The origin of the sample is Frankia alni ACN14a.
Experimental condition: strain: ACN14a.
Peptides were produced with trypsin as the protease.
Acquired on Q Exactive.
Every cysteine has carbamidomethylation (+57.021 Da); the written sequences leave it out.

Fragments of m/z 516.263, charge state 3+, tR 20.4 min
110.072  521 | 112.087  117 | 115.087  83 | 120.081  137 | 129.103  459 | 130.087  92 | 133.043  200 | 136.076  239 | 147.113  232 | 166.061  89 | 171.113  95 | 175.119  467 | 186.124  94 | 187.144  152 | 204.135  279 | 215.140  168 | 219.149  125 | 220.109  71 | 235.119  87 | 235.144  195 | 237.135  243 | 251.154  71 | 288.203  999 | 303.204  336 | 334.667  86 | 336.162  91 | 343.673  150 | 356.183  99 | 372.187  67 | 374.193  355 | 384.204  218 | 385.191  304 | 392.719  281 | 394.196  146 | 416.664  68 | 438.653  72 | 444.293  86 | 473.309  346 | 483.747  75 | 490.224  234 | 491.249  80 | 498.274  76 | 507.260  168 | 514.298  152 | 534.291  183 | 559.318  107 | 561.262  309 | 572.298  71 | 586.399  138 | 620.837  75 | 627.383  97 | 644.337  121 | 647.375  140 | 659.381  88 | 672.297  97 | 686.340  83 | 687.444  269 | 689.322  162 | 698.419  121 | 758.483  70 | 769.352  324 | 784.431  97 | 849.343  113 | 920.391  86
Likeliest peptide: KIGNTLACQADAER (90%)
PTMs: only the fixed ones
Chemical formula: C62H107N21O23S
Calculated monoisotopic mass: 1545.7569 Da
Intensity explained: 20%
Bond coverage: 7 of 13
Species: Frankia alni
Neutral mass: 1545.767 Da
Peaks accounted for: 112.087 = imm. R-NH3, 133.043 = imm. C(cam), 175.119 = y1, 336.162 = y6-H2O++, 416.664 = y7-NH3++, 490.224 = y4, 514.298 = b5, 561.262 = y5, 627.383 = b6, 672.297 = y6-NH3, 689.322 = y6, 698.419 = b7, 849.343 = y7, 920.391 = y8
Further peaks fit a co-eluting peptide: VHHPTNTATIGIVGK (3+), giving 147.113 = y1, 204.135 = y2, 237.135 = b2, 303.204 = y3, 374.193 = b3, 473.309 = y5, 686.340 = b6, 687.444 = y7